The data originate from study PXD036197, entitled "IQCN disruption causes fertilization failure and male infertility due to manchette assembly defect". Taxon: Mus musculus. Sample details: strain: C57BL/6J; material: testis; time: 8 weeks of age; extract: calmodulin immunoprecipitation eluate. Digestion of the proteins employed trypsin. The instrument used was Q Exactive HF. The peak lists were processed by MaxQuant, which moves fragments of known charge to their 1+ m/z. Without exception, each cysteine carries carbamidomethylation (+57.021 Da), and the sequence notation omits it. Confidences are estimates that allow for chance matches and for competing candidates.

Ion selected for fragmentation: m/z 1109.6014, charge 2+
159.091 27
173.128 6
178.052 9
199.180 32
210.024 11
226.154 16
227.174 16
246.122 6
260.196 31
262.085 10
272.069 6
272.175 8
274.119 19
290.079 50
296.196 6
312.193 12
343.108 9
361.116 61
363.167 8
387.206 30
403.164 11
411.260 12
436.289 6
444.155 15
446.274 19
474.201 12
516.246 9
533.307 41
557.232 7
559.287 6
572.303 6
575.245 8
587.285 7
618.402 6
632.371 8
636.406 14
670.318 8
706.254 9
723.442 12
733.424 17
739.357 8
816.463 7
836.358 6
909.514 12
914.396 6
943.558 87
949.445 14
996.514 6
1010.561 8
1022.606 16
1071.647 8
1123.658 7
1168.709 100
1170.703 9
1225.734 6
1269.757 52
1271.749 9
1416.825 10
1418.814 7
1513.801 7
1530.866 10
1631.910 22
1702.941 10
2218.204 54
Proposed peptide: LICEATNFTPKPITVSWLK - near certain
Mods: only the fixed ones
Chemical formula: C103H164N24O28S
Precursor error: +0.7 ppm
Bonds covered: 15 of 18
Protein match: Immunoglobulin heavy constant mu (Ighm, P01872)
Taxon: Mus musculus
Order taken from the database: P12-I13, L18-K19
Fragment ions: 159.091 immonium W; 199.180 a2; 226.154 PK internal; 227.174 b2; 260.196 y2; 262.085 CE-CO internal; 272.069 CE-H2O internal; 274.119 IC internal; 290.079 CE internal; 312.193 PIT internal; 343.108 CEA-H2O internal; 361.116 CEA internal; 363.167 TNF internal; 387.206 b3; 403.164 ICE internal; 411.260 PITV internal; 436.289 PKPI internal; 446.274 y3; 474.201 ICEA internal; 516.246 b4; 533.307 y4; 559.287 a5; 587.285 b5; 632.371 y5; 636.406 PKPITV internal; 670.318 b6-H2O; 733.424 y6; 816.463 y14^2+; 943.558 y8; 949.445 b8; 996.514 y17^2+; 1071.647 y9; 1168.709 y10; 1269.757 y11; 1416.825 y12; 1530.866 y13; 1631.910 y14; 1702.941 y15